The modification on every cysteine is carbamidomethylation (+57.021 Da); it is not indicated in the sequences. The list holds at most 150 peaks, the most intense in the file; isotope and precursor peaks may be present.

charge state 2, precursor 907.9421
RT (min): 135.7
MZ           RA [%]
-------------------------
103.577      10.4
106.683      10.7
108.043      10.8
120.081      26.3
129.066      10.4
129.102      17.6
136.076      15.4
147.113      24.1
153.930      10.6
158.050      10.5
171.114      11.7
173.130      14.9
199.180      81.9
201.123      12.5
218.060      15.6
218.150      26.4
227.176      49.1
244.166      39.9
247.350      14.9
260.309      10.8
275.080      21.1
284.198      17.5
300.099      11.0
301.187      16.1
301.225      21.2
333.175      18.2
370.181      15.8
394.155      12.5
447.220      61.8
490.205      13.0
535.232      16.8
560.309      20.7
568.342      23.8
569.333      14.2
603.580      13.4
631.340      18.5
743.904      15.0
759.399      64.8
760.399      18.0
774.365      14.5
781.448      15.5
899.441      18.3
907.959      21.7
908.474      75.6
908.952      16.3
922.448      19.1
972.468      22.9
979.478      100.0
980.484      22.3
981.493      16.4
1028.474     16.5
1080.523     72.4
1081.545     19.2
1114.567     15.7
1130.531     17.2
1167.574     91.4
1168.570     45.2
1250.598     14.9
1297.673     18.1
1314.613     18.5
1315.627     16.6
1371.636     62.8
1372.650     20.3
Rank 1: LLGCGFSTGYGAAINN[+0.9840]AK
Reliability: 95%
Monoisotopic mass: 1813.8669 Da
Error: +1.5 ppm
Intensity explained: 64%
Bond coverage: 15 of 17
Species: Homo sapiens
Neutral mass: 1813.870 Da
Residues the ladder does not order: G11-A12
Interpreted peaks: 147.113 -> y1 | 218.150 -> y2 | 333.175 -> y3 | 447.220 -> y4 | 560.309 -> y5 | 631.340 -> y6 | 759.399 -> y8 | 922.448 -> y9 | 979.478 -> y10 | 1080.523 -> y11 | 1167.574 -> y12 | 1314.613 -> y13 | 1371.636 -> y14 | 227.176 -> b2 | 284.198 -> b3 | 129.102 -> y1-H2O | 201.123 -> y2-NH3 | 199.180 -> a2 | 899.441 -> p-NH3(2+) | 129.066 -> GA internal | 171.114 -> LG internal | 218.060 -> GC internal | 275.080 -> GCG internal | 120.081 -> F immonium | 136.076 -> Y immonium | 760.399 -> y8 M+1 | 980.484 -> y10 M+1 | 981.493 -> y10 M+2 | 1168.570 -> y12 M+1 | 1315.627 -> y13 M+1 | 1372.650 -> y14 M+1

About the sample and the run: Taxonomy: Homo sapiens. Experimental condition: method: Q Exactive, LC-MS/MS. Fragmentation was done with HCD.